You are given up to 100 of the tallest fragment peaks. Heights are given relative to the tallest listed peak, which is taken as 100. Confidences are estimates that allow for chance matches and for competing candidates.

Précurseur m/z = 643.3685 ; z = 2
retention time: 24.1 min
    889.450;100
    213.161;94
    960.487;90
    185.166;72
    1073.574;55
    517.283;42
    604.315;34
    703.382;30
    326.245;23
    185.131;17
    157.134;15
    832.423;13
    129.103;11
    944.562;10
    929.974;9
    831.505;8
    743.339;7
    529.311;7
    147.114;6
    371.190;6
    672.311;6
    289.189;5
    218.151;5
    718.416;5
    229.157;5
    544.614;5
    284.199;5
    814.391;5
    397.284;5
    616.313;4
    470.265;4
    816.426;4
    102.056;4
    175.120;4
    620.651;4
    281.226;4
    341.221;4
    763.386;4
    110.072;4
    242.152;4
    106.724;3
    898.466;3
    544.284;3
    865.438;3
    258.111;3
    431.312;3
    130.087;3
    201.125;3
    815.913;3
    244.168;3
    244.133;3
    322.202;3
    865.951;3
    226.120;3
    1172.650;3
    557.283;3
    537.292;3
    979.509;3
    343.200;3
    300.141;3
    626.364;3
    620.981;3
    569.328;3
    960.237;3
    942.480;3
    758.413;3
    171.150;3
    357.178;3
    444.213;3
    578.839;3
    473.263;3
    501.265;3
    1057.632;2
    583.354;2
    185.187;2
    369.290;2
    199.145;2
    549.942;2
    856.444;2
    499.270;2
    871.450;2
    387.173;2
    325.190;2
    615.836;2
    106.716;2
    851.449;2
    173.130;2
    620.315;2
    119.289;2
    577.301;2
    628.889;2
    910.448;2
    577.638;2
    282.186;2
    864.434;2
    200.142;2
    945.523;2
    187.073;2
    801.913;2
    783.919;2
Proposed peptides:
  LVIAGEVSPMAAK (0.99)
Chemical formula: C57H100N14O17S
Theoretical neutral mass: 1284.7112 Da
Precursor error: +8.8 ppm
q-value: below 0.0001
Protein: Uncharacterized protein (C3Y92_02085, A0A4P6HH62)
Measured neutral mass: 1284.722 Da
Stretches of unproven order: P9-M10
Peak labels:
889.450 → y9+
213.161 → b2+
960.487 → y10+
185.166 → a2+
1073.574 → y11+
517.283 → y5+
604.315 → y6+
703.382 → y7+
326.245 → b3+
185.131 → int(IA)
157.134 → int(IA-CO)
832.423 → y8+
129.103 → y1-H2O+
147.114 → y1+
289.189 → y3+
218.151 → y2+
284.199 → int(VIA)
397.284 → b4+
102.056 → immonium E
341.221 → int(VIAG)
242.152 → int(IAG)
258.111 → int(AGE)
130.087 → y1-NH3+
201.125 → y2-NH3+
1172.650 → y12+
537.292 → y11++
300.141 → int(PMA)
942.480 → y10-H2O+
357.178 → int(AGEV)
583.354 → b6+
369.290 → a4+
387.173 → int(SPMA)
200.142 → y2-H2O+
187.073 → int(GE)

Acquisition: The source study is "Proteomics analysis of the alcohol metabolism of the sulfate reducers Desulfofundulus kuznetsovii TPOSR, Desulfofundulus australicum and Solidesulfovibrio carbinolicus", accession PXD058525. Peptides were generated by digestion with trypsin. The instrument was Orbitrap Exploris 480, and the fragmentation method was HCD.